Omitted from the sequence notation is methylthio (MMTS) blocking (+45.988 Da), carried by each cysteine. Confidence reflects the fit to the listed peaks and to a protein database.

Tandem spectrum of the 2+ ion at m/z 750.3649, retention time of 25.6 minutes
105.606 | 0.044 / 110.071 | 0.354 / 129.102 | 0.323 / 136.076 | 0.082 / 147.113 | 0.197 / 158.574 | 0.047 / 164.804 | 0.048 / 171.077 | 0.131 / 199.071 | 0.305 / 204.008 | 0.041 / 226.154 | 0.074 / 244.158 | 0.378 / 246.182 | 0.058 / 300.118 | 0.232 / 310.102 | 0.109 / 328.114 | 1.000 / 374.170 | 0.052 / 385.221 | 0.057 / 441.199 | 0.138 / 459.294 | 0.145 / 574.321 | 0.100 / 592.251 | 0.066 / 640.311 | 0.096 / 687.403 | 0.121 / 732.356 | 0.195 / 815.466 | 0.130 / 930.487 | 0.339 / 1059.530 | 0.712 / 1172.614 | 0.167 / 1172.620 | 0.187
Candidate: [Delta:H(2)C(2)]-DGEIEDQLDSKPK (probable, 85%) or another sequence or form (unlikely, 15%)
Monoisotopic mass: 1498.7151 Da | Intensity explained: 71% | Stretches of unproven order: D1-G2, S10-P12
Fragment assignments: y1-H2O at 129.10 | y1 at 147.11 | a2 at 171.08 | b2 at 199.07 | y2-H2O at 226.15 | a3 at 300.12 | b3-H2O at 310.10 | b3 at 328.11 | b4 at 441.20 | y4 at 459.29 | y5 at 574.32 | y6 at 687.40 | y7 at 815.47 | y8 at 930.49 | y9 at 1059.53 | y10 at 1172.61

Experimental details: Organism(s): Arabidopsis thaliana. Sample conditions: extract: anti-GFP immunoprecipitation. Digestion: trypsin. The data come from Orbitrap Exploris 480.